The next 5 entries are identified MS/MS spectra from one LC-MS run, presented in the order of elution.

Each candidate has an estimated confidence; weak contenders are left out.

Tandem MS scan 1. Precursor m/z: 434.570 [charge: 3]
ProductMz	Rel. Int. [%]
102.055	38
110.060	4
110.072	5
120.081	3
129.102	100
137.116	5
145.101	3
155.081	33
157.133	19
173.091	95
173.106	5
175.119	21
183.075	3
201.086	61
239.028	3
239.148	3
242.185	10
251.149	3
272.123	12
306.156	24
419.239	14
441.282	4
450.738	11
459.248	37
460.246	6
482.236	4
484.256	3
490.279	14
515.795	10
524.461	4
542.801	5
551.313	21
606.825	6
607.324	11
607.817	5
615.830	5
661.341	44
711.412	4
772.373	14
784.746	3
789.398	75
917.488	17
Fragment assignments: y1 (175.119) | y2 (306.156) | y3 (419.239) | y4 (490.279) | y6 (661.341) | y7 (789.398) | y8 (917.488) | y8++ (459.248) | y9++ (515.795) | y10++ (551.313) | y11++ (615.830) | b2 (201.086) | b3 (272.123) | y7-NH3 (772.373) | y8-NH3++ (450.738) | y10-NH3++ (542.801) | y11-H2O++ (606.825) | y11-NH3++ (607.324) | b2-H2O (183.075) | a2 (173.091) | int LK (242.185) | int ALKQ (441.282) | Imm-E (102.055)
Putative peptide: AEALKQGNAIMR
Confidence: 0.99

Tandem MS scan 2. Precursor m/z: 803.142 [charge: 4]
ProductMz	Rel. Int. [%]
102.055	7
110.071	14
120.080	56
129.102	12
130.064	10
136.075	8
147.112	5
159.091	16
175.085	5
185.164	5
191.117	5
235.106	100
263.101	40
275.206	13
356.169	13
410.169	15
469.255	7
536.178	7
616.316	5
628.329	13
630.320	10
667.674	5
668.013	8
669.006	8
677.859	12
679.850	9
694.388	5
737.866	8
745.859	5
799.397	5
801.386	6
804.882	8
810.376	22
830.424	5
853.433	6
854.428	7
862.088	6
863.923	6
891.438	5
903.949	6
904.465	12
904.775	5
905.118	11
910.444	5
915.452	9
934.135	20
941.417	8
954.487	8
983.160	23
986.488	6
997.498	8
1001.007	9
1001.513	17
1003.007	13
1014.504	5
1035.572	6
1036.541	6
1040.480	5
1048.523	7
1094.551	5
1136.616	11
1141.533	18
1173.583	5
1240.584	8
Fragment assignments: y1 (147.112) | y2 (275.206) | y6 (810.376) | y7 (941.417) | y8 (1040.480) | y9 (1141.533) | y16++ (997.498) | y22+++ (910.444) | y23+++ (934.135) | y24+++ (983.160) | b2 (263.101) | b3 (410.169) | y1-H2O (129.102) | a2 (235.106) | int PC[Carbamidomethyl]YD (536.178) | Imm-H (110.071) | Imm-F (120.080) | Imm-Y (136.075)
Putative peptide: DFFAQQQHLTPDKIYHVTVMPC[Carbamidomethyl]YDKK
Confidence: 0.90

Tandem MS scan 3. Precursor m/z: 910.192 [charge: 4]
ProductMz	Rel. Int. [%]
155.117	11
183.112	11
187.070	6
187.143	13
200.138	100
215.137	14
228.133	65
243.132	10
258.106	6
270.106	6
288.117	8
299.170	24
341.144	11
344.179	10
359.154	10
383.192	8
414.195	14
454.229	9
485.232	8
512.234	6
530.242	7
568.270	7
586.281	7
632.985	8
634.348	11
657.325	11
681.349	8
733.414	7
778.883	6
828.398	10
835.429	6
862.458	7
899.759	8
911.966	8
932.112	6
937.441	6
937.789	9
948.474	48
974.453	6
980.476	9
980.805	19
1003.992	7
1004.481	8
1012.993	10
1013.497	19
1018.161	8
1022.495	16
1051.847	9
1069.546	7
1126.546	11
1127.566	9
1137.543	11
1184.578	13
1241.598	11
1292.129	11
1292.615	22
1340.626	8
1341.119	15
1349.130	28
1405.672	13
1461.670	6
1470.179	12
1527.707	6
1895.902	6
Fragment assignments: y6 (634.348) | y7 (733.414) | y8 (862.458) | y9 (1022.495) | y11++ (657.325) | y13++ (778.883) | y14++ (835.429) | y16++ (948.474) | y17++ (1012.993) | y18++ (1069.546) | y19++ (1126.546) | y21++ (1241.598) | y22++ (1292.129) | y23++ (1349.130) | y23+++ (899.759) | y24++ (1405.672) | y24+++ (937.441) | y25++ (1470.179) | y25+++ (980.476) | y26+++ (1018.161) | y27+++ (1051.847) | y30+++ (1137.543) | b2 (228.133) | b3 (299.170) | b4 (414.195) | b5 (485.232) | b6 (586.281) | b8 (828.398) | y9-H2O (1004.481) | y17-H2O++ (1003.992) | y23-NH3++ (1340.626) | y25-NH3++ (1461.670) | b6-H2O (568.270) | b7-H2O (681.349) | a2 (200.138) | int AD (187.070) | int TI-CO (187.143) | int TI (215.137) | int IE (243.132) | int ADA (258.106) | int DAT-H2O (270.106) | int DAT (288.117) | int TIE (344.179) | int ADAT (359.154) | int NLEP (454.229) | y25+++ isotope (980.805) | y17++ isotope (1013.497) | y23-NH3++ isotope (1341.119)
Putative peptide: NLADATIEINTDDNLEPELKDYKC[Carbamidomethyl]EVTSGTLR
Confidence: 0.99

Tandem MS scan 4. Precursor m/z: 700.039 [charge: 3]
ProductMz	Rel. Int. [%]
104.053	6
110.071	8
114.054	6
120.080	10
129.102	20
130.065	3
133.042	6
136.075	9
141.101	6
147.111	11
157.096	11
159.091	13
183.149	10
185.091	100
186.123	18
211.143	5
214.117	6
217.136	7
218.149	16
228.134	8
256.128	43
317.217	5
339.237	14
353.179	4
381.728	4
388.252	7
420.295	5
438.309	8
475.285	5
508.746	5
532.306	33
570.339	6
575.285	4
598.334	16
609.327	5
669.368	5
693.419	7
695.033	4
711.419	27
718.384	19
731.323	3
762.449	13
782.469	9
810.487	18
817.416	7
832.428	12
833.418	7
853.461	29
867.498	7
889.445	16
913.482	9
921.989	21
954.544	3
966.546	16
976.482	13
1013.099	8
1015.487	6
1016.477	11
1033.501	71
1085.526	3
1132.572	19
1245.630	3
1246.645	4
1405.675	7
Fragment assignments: y1 (147.111) | y2 (218.149) | y3 (317.217) | y4 (388.252) | y5 (475.285) | y6 (532.306) | y7 (718.384) | y8 (832.428) | y9 (889.445) | y10 (976.482) | y11 (1033.501) | y12 (1132.572) | y14 (1405.675) | y18++ (921.989) | b1 (114.054) | b2 (185.091) | b3 (256.128) | b4 (353.179) | b7 (693.419) | b8 (853.461) | b9 (966.546) | y1-H2O (129.102) | y11-H2O (1015.487) | y11-NH3 (1016.477) | y11-NH3++ (508.746) | y18-NH3++ (913.482) | a2 (157.096) | a3 (228.134) | int PL-CO (183.149) | int PL (211.143) | int PLK (339.237) | int PLKVC[Carbamidomethyl] (598.334) | int PLKVC[Carbamidomethyl]I (711.419) | Imm-C(cam) (133.042) | Imm-W (159.091)
Putative peptide: [Acetyl]-AAAPLKVC[Carbamidomethyl]IVGSGNWGSAVAK
Confidence: 0.99

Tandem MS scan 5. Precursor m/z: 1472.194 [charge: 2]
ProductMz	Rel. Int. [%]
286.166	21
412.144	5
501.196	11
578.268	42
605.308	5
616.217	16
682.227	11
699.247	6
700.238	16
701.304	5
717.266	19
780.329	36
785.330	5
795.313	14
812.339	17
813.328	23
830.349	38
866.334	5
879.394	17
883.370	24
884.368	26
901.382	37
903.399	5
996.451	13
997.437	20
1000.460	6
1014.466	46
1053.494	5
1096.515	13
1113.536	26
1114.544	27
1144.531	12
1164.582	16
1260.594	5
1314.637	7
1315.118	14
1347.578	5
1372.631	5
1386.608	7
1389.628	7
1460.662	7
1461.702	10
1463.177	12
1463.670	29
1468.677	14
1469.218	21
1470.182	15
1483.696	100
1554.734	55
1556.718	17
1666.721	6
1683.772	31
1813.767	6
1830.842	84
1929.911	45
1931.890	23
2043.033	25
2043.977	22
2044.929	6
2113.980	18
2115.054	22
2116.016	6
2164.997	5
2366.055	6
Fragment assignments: y9 (1144.531) | y11 (1386.608) | y12 (1483.696) | y13 (1554.734) | y14 (1683.772) | y15 (1830.842) | y16 (1929.911) | y18 (2113.980) | y20++ (1164.582) | y23++ (1314.637) | b5 (501.196) | b6 (616.217) | b7 (717.266) | b8 (830.349) | b9 (901.382) | b10 (1014.466) | b11 (1113.536) | b12 (1260.594) | b13 (1389.628) | b14 (1460.662) | y14-NH3 (1666.721) | y15-NH3 (1813.767) | b4-H2O (412.144) | b7-H2O (699.247) | b7-NH3 (700.238) | b8-H2O (812.339) | b8-NH3 (813.328) | b9-H2O (883.370) | b9-NH3 (884.368) | b10-H2O (996.451) | b10-NH3 (997.437) | b11-NH3 (1096.515) | b13-NH3 (1372.631) | precursor-H2O++ (1463.177) | precursor-NH3++ (1463.670) | b11 isotope (1114.544)
Putative peptide: AEDNADTLALVFEAPNQEKVSDYEM[Oxidation]K
Confidence: 0.90

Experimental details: This sample is of Homo sapiens origin. The sample: extract: whole proteome; method: triplex SILAC (light/medium/heavy), basic reversed-phase fractionation, Q Exactive; silac mix: light lenalidomide 1 uM, medium lenalidomide 10 uM, heavy DMSO; fraction: 22. Proteolysis was carried out with trypsin. Fragmentation type: HCD.